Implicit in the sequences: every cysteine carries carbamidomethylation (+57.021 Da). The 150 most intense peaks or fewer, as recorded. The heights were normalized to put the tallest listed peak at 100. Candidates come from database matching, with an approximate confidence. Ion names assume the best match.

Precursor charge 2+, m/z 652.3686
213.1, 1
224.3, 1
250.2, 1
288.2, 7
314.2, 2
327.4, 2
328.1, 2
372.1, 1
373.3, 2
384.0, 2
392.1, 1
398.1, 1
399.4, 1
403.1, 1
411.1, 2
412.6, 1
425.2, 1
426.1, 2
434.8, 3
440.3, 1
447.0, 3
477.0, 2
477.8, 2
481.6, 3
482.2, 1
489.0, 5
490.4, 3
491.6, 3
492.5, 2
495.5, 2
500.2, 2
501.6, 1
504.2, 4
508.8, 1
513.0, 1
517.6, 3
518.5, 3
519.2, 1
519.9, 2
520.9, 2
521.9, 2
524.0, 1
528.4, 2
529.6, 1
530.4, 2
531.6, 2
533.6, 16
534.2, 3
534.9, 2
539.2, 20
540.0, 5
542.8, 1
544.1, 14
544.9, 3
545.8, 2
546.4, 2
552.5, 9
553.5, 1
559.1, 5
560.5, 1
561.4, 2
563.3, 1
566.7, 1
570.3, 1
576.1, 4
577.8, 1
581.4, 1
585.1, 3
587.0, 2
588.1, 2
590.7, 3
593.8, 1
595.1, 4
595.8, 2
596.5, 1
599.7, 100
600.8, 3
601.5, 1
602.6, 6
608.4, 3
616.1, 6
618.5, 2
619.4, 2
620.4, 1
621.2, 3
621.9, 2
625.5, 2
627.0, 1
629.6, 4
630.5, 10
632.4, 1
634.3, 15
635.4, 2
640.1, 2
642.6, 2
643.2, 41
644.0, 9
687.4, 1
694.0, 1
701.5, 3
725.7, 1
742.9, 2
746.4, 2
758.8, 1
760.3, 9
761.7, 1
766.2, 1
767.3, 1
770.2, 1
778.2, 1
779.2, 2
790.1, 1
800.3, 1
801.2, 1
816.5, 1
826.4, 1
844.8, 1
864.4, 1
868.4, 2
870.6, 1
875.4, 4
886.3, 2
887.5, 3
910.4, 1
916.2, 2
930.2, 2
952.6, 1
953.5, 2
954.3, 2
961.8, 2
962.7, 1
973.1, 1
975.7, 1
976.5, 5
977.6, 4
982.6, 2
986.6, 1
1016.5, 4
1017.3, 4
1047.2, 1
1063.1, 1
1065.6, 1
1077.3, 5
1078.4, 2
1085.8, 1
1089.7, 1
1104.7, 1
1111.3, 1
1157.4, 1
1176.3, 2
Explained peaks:
288.2 y2
504.2 y4
539.2 y9++
544.1 b5
544.9 b5 13C
595.8 y10++
643.2 p-H2O++
760.3 y6
875.4 y7
887.5 b8
976.5 y8
1016.5 b9
First choice: LLTTDQKSEIR (prob. 99%)
Theoretical neutral mass: 1302.7143 Da
Precursor mass error: +6.4 ppm
Explained intensity: 22%
Backbone bonds with an ion: 8 of 10
Organism: Homo sapiens
Neutral mass: 1302.723 Da

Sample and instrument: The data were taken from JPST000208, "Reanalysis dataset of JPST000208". The sample was sourced from Homo sapiens. Experimental condition: material: cultured cells; health: colorectal cancer; mixed cell lines: SW480 (non-metastatic) and SW620 (metastatic). Proteolysis: trypsin. Instrument = LTQ Orbitrap Velos. The fragment scans are low resolution (about ±0.5 m/z).